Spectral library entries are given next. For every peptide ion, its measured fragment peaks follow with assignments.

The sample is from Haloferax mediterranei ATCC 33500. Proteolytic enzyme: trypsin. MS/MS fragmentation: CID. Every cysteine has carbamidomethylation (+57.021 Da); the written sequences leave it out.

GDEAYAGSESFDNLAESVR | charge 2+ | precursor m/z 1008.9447
158.092 / 37 y1-NH3+
175.121 / 39 y1+
201.087 / 23 int EA
218.151 / 28
245.074 / 25 int DE
274.102 / 17 a3+
276.132 / 30
277.170 / 16
302.094 / 40 b3+
318.139 / 29
324.145 / 20
336.116 / 26
345.141 / 21 a4+
346.141 / 41
361.217 / 21 y3+
373.129 / 18 b4+
406.213 / 26
461.184 / 26
490.261 / 58 y4+
491.168 / 39
500.178 / 19
508.203 / 34 a5+
536.193 / 70 b5+
561.294 / 37 y5+
562.212 / 30
589.232 / 21 b6-H2O+
607.229 / 73 b6+
608.240 / 22
617.074 / 19
632.228 / 17
664.255 / 36 b7+
674.383 / 17 y6+
692.825 / 16
704.386 / 19
751.288 / 25 b8+
758.300 / 17
795.811 / 17
814.373 / 26 y15-NH3++
825.125 / 17
830.009 / 20
836.374 / 38
838.395 / 18
871.372 / 16
880.325 / 26 b9+
881.773 / 25
904.449 / 19
953.644 / 20
959.431 / 21
987.476 / 20
987.899 / 31
990.864 / 25
999.956 / 35 prec-H2O++
1000.373 / 20
1050.523 / 32 y9+
1137.551 / 47 y10+
1137.601 / 22
1158.449 / 19
1219.031 / 18
1302.583 / 18
1353.614 / 27 y12+
1410.636 / 100 y13+
1481.674 / 34 y14+
1483.679 / 24
1644.716 / 16 y15+
ID confidence: 99%

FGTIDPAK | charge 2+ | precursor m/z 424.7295
62.980 / 24
74.060 / 15 immonium T
86.096 / 12 immonium L/I
120.079 / 100 immonium F
121.087 / 5
124.058 / 7
128.070 / 9
147.110 / 15 y1+
169.095 / 12 int PA
175.050 / 9
177.104 / 11 a2+
205.094 / 23 b2+
215.139 / 12 int TI
217.909 / 6
237.120 / 12
288.926 / 7
297.190 / 5 y3-H2O+
306.143 / 22 b3+
311.136 / 18
315.203 / 44 y3+
316.155 / 7
316.314 / 9
320.128 / 5
327.145 / 14
333.178 / 15
340.155 / 15
342.184 / 23 y7-H2O++
348.677 / 15
363.713 / 13
373.222 / 5
387.193 / 15
390.681 / 7
391.181 / 15
392.235 / 7
394.209 / 8
399.685 / 19
400.794 / 6
403.442 / 26
403.708 / 4
407.328 / 9
415.721 / 91 prec-H2O++
415.797 / 5
418.174 / 24
419.224 / 4 b4+
422.178 / 5
422.236 / 14
426.705 / 5
430.230 / 18 y4+
479.751 / 6
500.762 / 8
516.912 / 7
517.241 / 4
534.250 / 18 b5+
535.234 / 5
543.310 / 9 y5+
607.284 / 4
612.267 / 13
624.307 / 7
644.359 / 26 y6+
648.331 / 7
684.373 / 5
685.347 / 9
701.378 / 24 y7+
825.425 / 5
ID confidence: 99%

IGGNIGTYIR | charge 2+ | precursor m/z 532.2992
60.043 / 4
70.027 / 8
70.064 / 23
86.096 / 100 immonium L/I
87.054 / 4 immonium N
102.055 / 9
110.071 / 10
115.047 / 5
119.051 / 8
128.105 / 7
130.084 / 7
171.112 / 23 b2+
172.111 / 5
173.071 / 9
175.115 / 9
182.044 / 6
187.143 / 10
215.136 / 6
229.094 / 6 int GGN
229.151 / 5
235.142 / 8
239.180 / 4
258.136 / 4
267.140 / 7
269.148 / 5
288.201 / 6 y2+
295.181 / 5
342.174 / 21 b4+
359.115 / 10
361.713 / 6 y6++
410.239 / 11
429.726 / 10
431.238 / 6
435.265 / 6
438.228 / 7 b5-NH3+
446.247 / 8
451.269 / 8 y3+
455.256 / 5 b5+
475.757 / 9 y9++
490.263 / 5
496.251 / 8
517.214 / 5
523.295 / 7 prec-H2O++
523.786 / 6 prec-NH3++
534.129 / 4
539.203 / 4
552.311 / 7 y4+
556.312 / 4
590.218 / 5
609.335 / 65 y5+
632.306 / 6
649.778 / 6
690.322 / 12
722.423 / 9 y6+
740.827 / 6
759.365 / 5 b8-NH3+
795.415 / 5
836.463 / 7 y7+
849.438 / 4
876.460 / 6 y8-NH3+
893.477 / 11 y8+
934.479 / 5
950.503 / 12 y9+
951.503 / 15
ID confidence: 99%